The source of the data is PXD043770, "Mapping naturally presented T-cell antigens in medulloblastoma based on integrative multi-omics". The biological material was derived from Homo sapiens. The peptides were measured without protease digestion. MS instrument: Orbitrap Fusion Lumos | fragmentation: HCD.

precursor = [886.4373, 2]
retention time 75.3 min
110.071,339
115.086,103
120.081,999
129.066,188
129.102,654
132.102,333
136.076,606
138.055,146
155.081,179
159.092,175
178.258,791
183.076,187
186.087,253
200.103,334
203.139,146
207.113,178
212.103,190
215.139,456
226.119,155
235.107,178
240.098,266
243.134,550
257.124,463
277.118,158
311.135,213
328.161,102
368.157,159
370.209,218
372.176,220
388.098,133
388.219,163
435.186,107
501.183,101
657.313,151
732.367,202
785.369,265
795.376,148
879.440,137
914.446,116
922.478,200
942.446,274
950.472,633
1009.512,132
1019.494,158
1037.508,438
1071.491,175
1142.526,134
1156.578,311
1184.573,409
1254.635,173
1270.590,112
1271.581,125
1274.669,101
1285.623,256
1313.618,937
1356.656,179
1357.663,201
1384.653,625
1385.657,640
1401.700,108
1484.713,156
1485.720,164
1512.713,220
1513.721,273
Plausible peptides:
- LEEFGRFASFEAQGAL: 99%
Mods: none; Elemental formula: C81H118N20O25; Calculated monoisotopic mass: 1770.8577 Da; Precursor mass error: +1.3 ppm; Backbone bonds with an ion: 12 of 15; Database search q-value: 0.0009; Protein: HLA class II histocompatibility antigen, DR alpha chain (HLA-DRA, P01903); Protein positions: 70-85
Peak labels:
120.08 → F immonium
129.07 → internal GA
132.10 → y1
186.09 → internal QG
200.10 → internal AQ
203.14 → y2
207.11 → internal SF-CO
215.14 → a2
235.11 → internal SF
243.13 → b2
257.12 → internal AQG
277.12 → internal EF
328.16 → internal AQGA
370.21 → y4-H2O
372.18 → b3
388.22 → y4
435.19 → internal ASFE
657.31 → b11++
732.37 → b6
785.37 → b14++
879.44 → b7
922.48 → a8
950.47 → b8
1009.51 → a9
1019.49 → b9-H2O
1037.51 → b9
1156.58 → a10
1184.57 → b10
1285.62 → a11
1313.62 → b11
1356.66 → a12
1357.66 → a12 isotope
1384.65 → b12
1385.66 → b12 isotope
1484.71 → a13
1485.72 → a13 isotope
1512.71 → b13
1513.72 → b13 isotope